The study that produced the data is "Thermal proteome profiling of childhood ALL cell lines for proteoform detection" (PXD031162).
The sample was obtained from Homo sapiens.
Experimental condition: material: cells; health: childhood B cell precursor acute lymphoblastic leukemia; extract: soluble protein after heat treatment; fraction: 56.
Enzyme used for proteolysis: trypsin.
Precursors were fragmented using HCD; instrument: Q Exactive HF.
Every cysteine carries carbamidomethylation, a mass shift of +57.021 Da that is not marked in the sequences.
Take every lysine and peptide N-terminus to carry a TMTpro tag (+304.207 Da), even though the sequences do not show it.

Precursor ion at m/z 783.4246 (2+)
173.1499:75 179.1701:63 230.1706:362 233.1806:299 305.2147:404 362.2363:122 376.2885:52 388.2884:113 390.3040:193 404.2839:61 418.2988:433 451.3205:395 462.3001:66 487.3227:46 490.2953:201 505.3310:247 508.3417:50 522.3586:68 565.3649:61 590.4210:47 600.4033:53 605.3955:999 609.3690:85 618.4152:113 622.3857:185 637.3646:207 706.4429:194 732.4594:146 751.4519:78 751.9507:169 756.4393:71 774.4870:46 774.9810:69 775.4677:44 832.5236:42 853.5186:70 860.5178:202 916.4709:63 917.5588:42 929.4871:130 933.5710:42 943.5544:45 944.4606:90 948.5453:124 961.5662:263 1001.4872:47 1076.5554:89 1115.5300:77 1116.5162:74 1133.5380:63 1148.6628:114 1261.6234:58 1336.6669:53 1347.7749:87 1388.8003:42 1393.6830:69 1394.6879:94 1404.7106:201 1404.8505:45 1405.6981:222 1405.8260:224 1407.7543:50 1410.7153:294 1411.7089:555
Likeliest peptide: GQFFCGNK, 0.99
Chemical formula: C58[13C]14H110N14[15N]4O18S; Theoretical neutral mass: 1564.8317 Da; Intensity explained: 24%; Backbone bonds with an ion: 6 of 7; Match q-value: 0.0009; Protein: Protein FRA10AC1 (FRA10AC1, Q70Z53); Position in protein: 171-178; Protein's organism: Homo sapiens; Residues whose order the peaks leave open: F4-C5
What each peak is: 305.2147: whole tag, 451.3205: y1, 637.3646: b3, 490.2953: b2, 622.3857: y3, 929.4871: y5, 362.2363: b1, 944.4606: b5, 1076.5554: y6, 609.3690: a3, 1115.5300: b7, 462.3001: a2, 916.4709: a5, 565.3649: y2, 1001.4872: b6